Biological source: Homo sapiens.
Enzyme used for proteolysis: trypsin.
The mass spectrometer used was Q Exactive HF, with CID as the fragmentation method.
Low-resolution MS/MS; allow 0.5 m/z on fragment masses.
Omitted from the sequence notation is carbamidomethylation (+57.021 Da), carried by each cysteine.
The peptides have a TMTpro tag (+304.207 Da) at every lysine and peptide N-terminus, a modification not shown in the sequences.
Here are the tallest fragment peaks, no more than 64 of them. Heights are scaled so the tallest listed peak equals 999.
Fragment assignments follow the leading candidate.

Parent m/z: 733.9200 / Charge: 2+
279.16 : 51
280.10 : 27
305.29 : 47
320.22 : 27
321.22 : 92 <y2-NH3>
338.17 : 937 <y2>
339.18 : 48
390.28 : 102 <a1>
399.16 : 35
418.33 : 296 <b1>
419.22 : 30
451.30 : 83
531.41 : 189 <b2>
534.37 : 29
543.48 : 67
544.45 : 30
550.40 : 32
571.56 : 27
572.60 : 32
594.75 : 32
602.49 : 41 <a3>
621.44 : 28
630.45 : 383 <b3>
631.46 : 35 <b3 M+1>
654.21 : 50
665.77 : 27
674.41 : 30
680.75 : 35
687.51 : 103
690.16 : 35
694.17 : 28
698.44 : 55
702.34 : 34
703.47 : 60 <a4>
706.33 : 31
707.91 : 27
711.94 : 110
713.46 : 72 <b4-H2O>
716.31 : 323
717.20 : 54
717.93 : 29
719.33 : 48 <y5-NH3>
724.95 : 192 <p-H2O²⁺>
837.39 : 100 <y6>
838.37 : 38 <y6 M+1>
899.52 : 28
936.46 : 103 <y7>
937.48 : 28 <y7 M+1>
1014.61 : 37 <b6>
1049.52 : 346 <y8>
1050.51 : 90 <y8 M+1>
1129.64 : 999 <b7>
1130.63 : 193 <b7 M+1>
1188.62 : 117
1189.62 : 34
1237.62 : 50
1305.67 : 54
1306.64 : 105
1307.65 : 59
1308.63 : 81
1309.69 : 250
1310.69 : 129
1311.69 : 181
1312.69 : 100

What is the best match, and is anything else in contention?
  ILVTPWDYR, probability 99%

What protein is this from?
DIS3-like exonuclease 1 (DIS3L, Q8TF46), residues 365 to 373.